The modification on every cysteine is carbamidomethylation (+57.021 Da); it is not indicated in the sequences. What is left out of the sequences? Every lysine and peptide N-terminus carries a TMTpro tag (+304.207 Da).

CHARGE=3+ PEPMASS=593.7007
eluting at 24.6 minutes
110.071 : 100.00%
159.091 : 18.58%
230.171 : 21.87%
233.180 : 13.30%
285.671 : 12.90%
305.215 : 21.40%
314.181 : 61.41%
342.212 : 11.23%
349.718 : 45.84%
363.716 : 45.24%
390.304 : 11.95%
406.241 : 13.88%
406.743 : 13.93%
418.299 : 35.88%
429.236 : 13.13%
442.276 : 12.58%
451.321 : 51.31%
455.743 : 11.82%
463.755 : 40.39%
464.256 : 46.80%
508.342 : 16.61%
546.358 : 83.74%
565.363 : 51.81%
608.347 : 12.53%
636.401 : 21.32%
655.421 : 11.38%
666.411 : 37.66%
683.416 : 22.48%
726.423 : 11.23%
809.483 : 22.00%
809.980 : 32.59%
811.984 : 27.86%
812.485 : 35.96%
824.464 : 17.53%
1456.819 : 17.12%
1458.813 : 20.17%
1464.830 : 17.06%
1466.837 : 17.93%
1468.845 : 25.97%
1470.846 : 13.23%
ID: KEYDALK 35%; alternatively KEGEYIK 20%; alternatively LQQQQRELK 5%
More than one sequence is compatible with the scan.
Measured neutral mass: 1778.080 Da
Identified fragments for the leading candidate: 305.22 (intact tag) | 451.32 (y1) | 608.35 (b5 2+)

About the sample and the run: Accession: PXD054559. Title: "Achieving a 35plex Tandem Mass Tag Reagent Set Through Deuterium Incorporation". Taxon: Homo sapiens. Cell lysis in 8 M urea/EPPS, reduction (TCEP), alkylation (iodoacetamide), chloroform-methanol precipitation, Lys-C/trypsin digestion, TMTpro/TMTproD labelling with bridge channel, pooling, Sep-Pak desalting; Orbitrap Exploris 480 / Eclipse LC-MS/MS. Experimental condition: material: cells. The digest was prepared with trypsin. Note that fragmentation was by HCD.